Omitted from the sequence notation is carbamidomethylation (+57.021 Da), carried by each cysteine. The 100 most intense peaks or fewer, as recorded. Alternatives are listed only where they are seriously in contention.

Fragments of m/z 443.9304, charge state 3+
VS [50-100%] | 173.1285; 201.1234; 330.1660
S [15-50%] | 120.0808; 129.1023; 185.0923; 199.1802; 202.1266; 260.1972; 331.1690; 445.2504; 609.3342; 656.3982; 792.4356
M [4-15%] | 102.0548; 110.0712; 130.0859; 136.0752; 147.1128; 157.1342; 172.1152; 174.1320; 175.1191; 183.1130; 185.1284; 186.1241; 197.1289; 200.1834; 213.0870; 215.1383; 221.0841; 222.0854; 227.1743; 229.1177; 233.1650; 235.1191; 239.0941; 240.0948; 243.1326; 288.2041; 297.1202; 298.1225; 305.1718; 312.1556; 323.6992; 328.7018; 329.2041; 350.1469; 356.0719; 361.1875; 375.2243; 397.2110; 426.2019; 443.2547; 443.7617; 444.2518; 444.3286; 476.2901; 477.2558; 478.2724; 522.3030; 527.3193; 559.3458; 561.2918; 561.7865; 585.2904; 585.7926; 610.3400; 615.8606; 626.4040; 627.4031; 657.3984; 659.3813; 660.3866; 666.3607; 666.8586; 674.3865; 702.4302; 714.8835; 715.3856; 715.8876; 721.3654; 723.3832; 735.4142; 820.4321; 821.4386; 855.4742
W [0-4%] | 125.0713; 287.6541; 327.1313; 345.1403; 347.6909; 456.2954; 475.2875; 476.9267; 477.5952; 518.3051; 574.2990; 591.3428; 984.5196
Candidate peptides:
  VGKLEFPDALLK (prob. 0.99)
Modified residues: none; Chemical formula: C63H104N14O17; Calculated mass: 1328.7704 Da; Mass error: -0.8 ppm; Intensity explained: 15%; Bonds covered: 6 of 11; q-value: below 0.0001; Residues whose order the peaks leave open: G2-E5, D8-L10
Fragment ions:
m/z 147.11: y1
m/z 260.20: y2
m/z 559.35: y5
m/z 656.40: y6
m/z 328.70: y6^2+
m/z 615.86: y11^2+
m/z 527.32: b5
m/z 674.39: b6
m/z 130.09: y1-NH3
m/z 129.10: a2
m/z 102.05: imm. E
m/z 120.08: imm. F
m/z 329.20: y6^2+ iso1
m/z 657.40: y6 iso1
Likely interfering peptide: LLDPPLHEFVPHDLK/4 at m/z 443.24, with b2 227.17, y3 375.22, y5 609.33, y7 855.47, y8 984.52

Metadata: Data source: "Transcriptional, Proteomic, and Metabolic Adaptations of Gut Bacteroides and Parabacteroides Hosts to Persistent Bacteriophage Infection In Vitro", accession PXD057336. Peptides were produced with trypsin as the protease. Instrument used: Orbitrap Exploris 480. Fragmentation used: HCD.